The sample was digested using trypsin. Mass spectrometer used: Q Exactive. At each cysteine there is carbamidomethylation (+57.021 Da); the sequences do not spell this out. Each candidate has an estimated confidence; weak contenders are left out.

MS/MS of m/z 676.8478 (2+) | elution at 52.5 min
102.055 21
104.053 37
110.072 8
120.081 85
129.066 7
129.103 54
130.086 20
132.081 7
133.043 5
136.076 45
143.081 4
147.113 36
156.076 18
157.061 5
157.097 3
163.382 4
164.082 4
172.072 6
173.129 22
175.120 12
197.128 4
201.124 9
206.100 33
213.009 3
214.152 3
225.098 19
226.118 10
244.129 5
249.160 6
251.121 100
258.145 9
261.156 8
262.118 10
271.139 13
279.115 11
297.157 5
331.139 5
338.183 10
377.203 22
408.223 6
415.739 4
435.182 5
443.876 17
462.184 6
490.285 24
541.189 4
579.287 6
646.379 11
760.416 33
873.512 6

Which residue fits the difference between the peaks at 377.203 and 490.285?
Spacing 113.082 -> leucine or isoleucine (L/I), residue mass 113.084.

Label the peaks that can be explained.
y1 147.113; y3 377.203; y4 490.285; y6 646.379; y7 760.416; y8 873.512; b2 279.115; y1-H2O 129.103; y1-NH3 130.086; y2-H2O 258.145; b4-H2O 462.184; a2 251.121; int(GV) 157.097; int(NG) 172.072; int(SI-CO) 173.129; int(SI) 201.124; int(FN) 262.118; int(NGV) 271.139; immonium E 102.055; immonium M 104.053; immonium F 120.081

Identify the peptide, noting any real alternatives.
- MFNSINGVLTEK [99%]